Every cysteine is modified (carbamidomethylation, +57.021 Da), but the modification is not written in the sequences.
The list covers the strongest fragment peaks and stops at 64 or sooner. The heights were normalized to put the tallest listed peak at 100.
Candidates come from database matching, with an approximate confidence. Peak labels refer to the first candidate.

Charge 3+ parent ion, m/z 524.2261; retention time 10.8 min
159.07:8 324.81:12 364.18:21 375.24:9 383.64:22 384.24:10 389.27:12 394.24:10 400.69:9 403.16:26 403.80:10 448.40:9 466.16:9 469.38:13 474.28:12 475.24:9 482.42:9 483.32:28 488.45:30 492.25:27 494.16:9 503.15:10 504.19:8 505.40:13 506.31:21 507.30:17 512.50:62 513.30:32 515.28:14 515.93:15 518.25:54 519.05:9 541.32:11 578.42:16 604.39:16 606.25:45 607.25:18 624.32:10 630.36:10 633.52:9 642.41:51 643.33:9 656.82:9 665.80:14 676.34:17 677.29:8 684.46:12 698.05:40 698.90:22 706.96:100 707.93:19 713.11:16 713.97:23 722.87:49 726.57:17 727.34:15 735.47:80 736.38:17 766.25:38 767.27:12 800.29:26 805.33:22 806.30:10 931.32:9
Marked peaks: y3 +CGK (364.18) | y4 +Q (492.25) | y5 +N (606.25) | y6 +C (766.25) | y6 2+ (383.64) | y7 2+ +E (448.40) | y9 2+ +PY (578.42) | y10 2+ +K (642.41) | y11 2+ +E (706.96) | y12 2+ +G (735.47) | b2 +TG (159.07) | b6 (676.34) | b7 +E (805.33) | b7 2+ (403.16) | b8 2+ +C (483.32) | b10 2+ +NQ (604.39) | b11 2+ +C (684.46) | b7-H2O 2+ (394.24) | b8-H2O 2+ or y4-H2O (474.28) | prec-H2O 3+ (518.25) | y5 13C (607.25) | b6 13C (677.29) | y6 13C (767.27) | b7 13C (806.30)
Matches:
1) TGEKPYECNQCGK: leaning
2) TGEQPYECNKCGK: doubtful
Another sequence also explains some of the peaks.
Neutral mass: 1569.656 Da

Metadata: Instrument: Orbitrap Fusion ETD; fragmentation: CID. The fragment scans are low resolution (about ±0.5 m/z). Sample: chemically synthesised peptides.